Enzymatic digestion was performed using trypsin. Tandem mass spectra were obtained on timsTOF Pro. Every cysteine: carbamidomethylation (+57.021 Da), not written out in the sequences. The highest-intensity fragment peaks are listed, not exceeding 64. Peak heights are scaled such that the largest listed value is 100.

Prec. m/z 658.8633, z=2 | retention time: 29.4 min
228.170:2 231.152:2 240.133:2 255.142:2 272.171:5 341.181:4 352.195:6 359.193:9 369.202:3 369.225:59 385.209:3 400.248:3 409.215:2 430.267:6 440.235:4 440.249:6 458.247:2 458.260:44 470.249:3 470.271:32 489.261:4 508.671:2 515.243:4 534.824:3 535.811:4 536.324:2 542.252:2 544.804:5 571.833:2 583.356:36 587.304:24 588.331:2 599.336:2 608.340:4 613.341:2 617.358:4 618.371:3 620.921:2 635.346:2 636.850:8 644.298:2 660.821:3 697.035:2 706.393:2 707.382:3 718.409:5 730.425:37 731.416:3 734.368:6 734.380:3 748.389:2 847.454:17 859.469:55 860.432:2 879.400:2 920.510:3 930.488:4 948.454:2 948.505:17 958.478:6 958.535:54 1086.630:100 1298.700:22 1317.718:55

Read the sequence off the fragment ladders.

The precursor ion at m/z 658.8633 carries charge 2+, so its neutral mass is 1315.712 Da.

The y-ion series, read from the C-terminus, with a start of 19.018 (water plus a proton):
y2 272.171: +253.153 = a gap that may be P + R (this step gives no order)
y3 369.225: +97.054 = P
y4 470.271: +101.046 = T
y5 583.356: +113.085 = L/I
y6 730.425: +147.069 = F
y7 859.469: +129.044 = E
y8 958.535: +99.066 = V
y9 1086.630: +128.095 = K
From the last y ion to the whole peptide (MH+): 230.09 = a gap that may be E + T, or M + V (this step gives no order)

Stepping through the b ions from the N-terminus, beginning from a proton (1.007):
b 359.193: +358.186 = a stretch of undetermined residues
b 458.260: +99.067 = V
b 587.304: +129.044 = E
b 734.368: +147.064 = F
b 847.454: +113.086 = L/I
b 948.505: +101.051 = T
Mass difference, last b ion to MH+ minus H2O: 350.20 = a stretch of undetermined residues

These singly charged ions give only part of the sequence: [230.09]KVEFLTP[253.153]. Mass does not tell L from I, so L stands for either.

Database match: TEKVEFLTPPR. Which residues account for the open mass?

230.09 = TE (calculated 230.090)
253.153 = PR (calculated 253.154)
Calculated mass 1315.714 Da; observed 1315.712 Da.

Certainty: secure
Peak identities: y2 at 272.171, y3 at 369.225, y4 at 470.271, y5 at 583.356, y6 at 730.425, y7 at 859.469, y8 at 958.535, y9 at 1086.630, y10(2+) at 608.340, b3 at 359.193, b4 at 458.260, b5 at 587.304, b6 at 734.368, b7 at 847.454, b8 at 948.505, y2-NH3 at 255.142, y3-NH3 at 352.195, y10-H2O(2+) at 599.336, b3-H2O at 341.181, b4-H2O at 440.249, b8-H2O at 930.488, a4 at 430.267, a8 at 920.510, int(KV) at 228.170